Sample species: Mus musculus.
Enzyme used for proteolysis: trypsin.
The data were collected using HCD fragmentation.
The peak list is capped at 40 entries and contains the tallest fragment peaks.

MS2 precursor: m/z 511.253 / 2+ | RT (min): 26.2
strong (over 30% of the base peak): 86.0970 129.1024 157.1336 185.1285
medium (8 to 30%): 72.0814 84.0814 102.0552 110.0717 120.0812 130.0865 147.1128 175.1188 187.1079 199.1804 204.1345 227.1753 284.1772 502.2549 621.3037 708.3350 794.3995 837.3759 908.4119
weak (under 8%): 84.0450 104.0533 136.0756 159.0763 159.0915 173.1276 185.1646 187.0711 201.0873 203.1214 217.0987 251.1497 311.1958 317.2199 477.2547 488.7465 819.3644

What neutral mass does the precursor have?
1020.491 Da. Working: subtract the proton mass 1.00728 from the m/z, then multiply by 2.

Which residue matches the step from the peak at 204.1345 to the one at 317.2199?
Gap: 113.0854 | Match: leucine or isoleucine (L/I) | Residue mass: 113.0841

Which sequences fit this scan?
1. LAESGSC(+57.02)LGK	confident

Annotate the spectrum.
immonium L/I 86.10, a2 157.13, b2 185.13, y1-H2O 129.10, y7 708.34, y1 147.11, y8 837.38, immonium K-NH3 84.08, y9 908.41, y1-NH3 130.09, y2-NH3 187.11, y2 204.13, y6 621.30, immonium E 102.06, y3 317.22, y8-H2O 819.36, immonium E-H2O 84.05, int(AE) 201.09

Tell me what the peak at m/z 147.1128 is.
The peak at m/z 147.1128 is y1: the last residue (K), charge 1+.

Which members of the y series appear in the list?
y1, y2, y3, y6, y7, y8 and y9.